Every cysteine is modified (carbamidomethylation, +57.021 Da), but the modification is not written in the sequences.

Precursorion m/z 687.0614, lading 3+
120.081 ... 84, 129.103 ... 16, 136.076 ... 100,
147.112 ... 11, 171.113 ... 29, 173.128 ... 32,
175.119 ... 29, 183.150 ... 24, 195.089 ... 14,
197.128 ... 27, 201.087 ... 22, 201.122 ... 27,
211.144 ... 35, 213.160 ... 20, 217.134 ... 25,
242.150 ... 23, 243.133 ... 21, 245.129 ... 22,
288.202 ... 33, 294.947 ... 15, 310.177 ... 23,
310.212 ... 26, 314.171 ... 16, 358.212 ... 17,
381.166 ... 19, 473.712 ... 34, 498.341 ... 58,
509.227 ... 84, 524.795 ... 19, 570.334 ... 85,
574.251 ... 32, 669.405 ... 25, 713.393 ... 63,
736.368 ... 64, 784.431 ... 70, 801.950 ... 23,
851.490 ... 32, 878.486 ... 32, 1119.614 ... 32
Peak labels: y1 at 175.119; y2 at 288.202; y4 at 498.341; y7 at 878.486; y9^2+ at 524.795; y10 at 1119.614; y15^2+ at 801.950; y16^2+ at 851.490; b2 at 245.129; b3 at 358.212; a2 at 217.134; int AAV at 242.150; int PLV at 310.212; int IEA at 314.171; imm F at 120.081
Proposed sequence: FPLVIEAAVAAVDHQPLLR (confidence 99%)
Mods: none | Chemical formula: C96H155N25O25 | Monoisotopic mass: 2058.1626 Da | Error: -0.1 ppm | Share of listed intensity explained: 34% | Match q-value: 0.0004 | From protein: Probable cation-transporting ATPase I (ctpH, A0A045HTY2) | Location: 194-212 | Protein's organism: Mycobacterium tuberculosis | Residues whose order the peaks leave open: F1-P2, I5-V9, A11-V12, D13-Q15, P16-L17

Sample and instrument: Organism of origin: Mycobacterium tuberculosis TBR27. Conditions of this sample: material: inner membrane domain fraction; medium: Middlebrook 7H9 with OADC. Protease for the digest: trypsin. Acquisition instrument: Q Exactive.